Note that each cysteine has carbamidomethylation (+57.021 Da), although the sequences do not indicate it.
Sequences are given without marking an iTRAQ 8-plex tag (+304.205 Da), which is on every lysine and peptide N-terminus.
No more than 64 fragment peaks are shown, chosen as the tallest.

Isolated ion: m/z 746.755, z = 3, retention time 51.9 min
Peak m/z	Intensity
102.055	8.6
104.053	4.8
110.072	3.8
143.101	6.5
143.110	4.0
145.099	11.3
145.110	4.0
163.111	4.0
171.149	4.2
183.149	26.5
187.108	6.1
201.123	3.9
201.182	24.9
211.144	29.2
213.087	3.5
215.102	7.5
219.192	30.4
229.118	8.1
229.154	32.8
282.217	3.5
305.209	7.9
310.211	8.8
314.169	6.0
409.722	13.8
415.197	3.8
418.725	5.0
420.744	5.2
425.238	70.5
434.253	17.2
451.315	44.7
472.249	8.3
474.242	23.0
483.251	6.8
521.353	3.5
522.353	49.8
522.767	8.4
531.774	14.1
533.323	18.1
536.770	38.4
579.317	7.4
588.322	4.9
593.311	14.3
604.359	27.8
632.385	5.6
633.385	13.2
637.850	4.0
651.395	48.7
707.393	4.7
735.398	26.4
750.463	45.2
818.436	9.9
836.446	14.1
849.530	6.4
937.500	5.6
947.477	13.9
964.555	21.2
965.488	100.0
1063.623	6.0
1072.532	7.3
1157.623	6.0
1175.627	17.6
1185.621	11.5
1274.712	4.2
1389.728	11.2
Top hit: EVAMTEPLVDVVEAK
Certainty: very high, 99%
Modifications: only the fixed ones; Formula: C85[13C]14H168N22[15N]2O31S; Calculated mass: 2237.2438 Da; Explained intensity: 67%; Backbone bonds with an ion: 13 of 14; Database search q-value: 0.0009; Source protein: type I protein arginine methyltransferase (C7M84_000925, A0A423TV72); Organism: Penaeus vannamei
Ion assignments:
mz,ion
102.055,immonium E
104.053,immonium M
183.149,int PL-28
187.108,int VD-28
201.123,int VE-28
211.144,int PL
215.102,int VD
229.118,int VE
305.209,intact tag
310.211,int PLV
314.169,int VDV
425.238,int PLVD
434.253,b1
451.315,y1
522.353,y2
533.323,b2
604.359,b3
633.385,y3-18
651.395,y3
735.398,b4
750.463,y4
818.436,b5-18
836.446,b5
849.530,y5
947.477,b6-18
964.555,y6
965.488,b6
1063.623,y7
1157.623,b8-18
1175.627,b8
1389.728,b10

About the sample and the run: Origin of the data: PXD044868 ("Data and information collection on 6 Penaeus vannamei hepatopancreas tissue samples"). This sample is of Penaeus vannamei origin. The sample: material: hepatopancreas; treatment: white spot syndrome virus infection; time: 12 h post infection. The proteins had been digested by trypsin. Note that the instrument was Q Exactive HF.